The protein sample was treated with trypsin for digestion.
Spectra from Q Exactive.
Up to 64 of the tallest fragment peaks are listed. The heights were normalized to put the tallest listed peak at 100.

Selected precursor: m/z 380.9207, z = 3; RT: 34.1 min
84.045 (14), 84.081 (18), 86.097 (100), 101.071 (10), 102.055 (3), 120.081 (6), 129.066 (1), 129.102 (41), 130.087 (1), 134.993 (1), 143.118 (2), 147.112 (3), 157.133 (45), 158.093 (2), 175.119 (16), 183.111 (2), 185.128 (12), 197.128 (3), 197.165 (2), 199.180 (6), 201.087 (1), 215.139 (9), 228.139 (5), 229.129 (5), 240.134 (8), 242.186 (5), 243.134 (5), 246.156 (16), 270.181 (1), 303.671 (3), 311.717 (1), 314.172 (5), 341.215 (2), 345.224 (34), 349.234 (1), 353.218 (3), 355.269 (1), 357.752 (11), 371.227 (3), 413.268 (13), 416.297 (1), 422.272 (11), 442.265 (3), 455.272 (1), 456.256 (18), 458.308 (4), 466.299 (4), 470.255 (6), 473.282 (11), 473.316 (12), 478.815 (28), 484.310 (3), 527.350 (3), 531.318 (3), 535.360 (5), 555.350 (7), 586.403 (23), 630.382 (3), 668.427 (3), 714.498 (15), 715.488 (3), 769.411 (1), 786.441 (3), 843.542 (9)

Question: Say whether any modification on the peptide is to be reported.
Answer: No, none.

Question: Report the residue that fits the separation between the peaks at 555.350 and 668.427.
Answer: The step is 113.077; leucine or isoleucine (L/I) has residue mass 113.084 and matches it.

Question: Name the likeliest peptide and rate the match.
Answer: ALIEKLGLRK, 0.99

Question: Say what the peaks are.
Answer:
84.045: Imm-E-H2O
84.081: Imm-K-NH3
86.097: Imm-L/I
102.055: Imm-E
129.102: y1-H2O
130.087: y1-NH3
147.112: y1
157.133: a2
185.128: b2
215.139: int. IE-CO
243.134: int. IE
353.218: int. IEK-H2O
357.752: y6(2+)
371.227: int. IEK
413.268: y7-H2O(2+)
416.297: y3
422.272: y7(2+)
473.316: y4
478.815: y8(2+)
484.310: int. LIEK
527.350: a5
535.360: y9(2+)
555.350: b5
586.403: y5
668.427: b6
714.498: y6
843.542: y7
Apparently also in the isolation window: IKIAELQVAR/3 at m/z 380.91, with y1 175.119, b2 242.186, y2 246.156, y3 345.224, b3 355.269, y4 473.282, y7 786.441